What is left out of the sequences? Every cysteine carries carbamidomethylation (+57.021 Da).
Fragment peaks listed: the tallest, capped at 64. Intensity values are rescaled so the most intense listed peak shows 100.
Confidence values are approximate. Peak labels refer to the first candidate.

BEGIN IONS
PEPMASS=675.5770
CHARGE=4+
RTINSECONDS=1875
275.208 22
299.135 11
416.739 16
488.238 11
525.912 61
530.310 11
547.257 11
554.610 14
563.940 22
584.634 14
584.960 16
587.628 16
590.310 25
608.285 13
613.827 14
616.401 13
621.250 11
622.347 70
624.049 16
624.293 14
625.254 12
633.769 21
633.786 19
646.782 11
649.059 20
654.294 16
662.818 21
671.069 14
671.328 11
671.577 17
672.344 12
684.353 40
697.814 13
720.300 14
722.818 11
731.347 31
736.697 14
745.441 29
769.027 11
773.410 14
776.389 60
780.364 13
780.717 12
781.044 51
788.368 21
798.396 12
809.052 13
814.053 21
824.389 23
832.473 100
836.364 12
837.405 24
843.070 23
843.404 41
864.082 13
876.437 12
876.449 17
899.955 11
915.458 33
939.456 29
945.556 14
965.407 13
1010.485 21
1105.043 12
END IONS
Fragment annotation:
- 275.208: y2 +KK
- 616.401: y5 +EVI
- 745.441: y6 +E
- 832.473: y7 +S
- 416.739: y7++
- 945.556: y8 +I
- 530.310: y9++ +N
- 622.347: y11++ +PS
- 736.697: y19+++
- 780.364: y20+++ +M
- 814.053: y21+++ +T
- 843.070: y22+++ +S
- 621.250: b6
- 613.827: y11-NH3++
- 671.069: prec-H2O++++
- 299.135: int(PSN)
- 843.404: y22+++ iso1
First choice: ATSTMEFSHYAETPSNISEEVIKK, 99%
Chemical formula: C117H183N29O42S
Calculated monoisotopic mass: 2698.2796 Da
Explained intensity: 32%
Cleavages seen: 12 of 23
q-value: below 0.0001
Source protein: Elongation factor G (fusA, A0ABY0LZK5)
Location: 690-713
Another precursor seems to contribute: INHDYIERPGEHNLAYWENSLK (4+, m/z 675.33): y5 590.310, y6 776.389, y7 939.456, y8 1010.485

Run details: The analysed material came from Flavobacterium sp. F52. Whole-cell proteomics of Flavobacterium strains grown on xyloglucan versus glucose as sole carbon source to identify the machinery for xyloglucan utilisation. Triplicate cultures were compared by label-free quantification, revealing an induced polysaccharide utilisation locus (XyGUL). The sample: strain: DSM2064 (UW101); material: whole cells; medium: minimal A medium with xyloglucan. Proteins were proteolysed with trypsin. Instrument of acquisition: Orbitrap Fusion.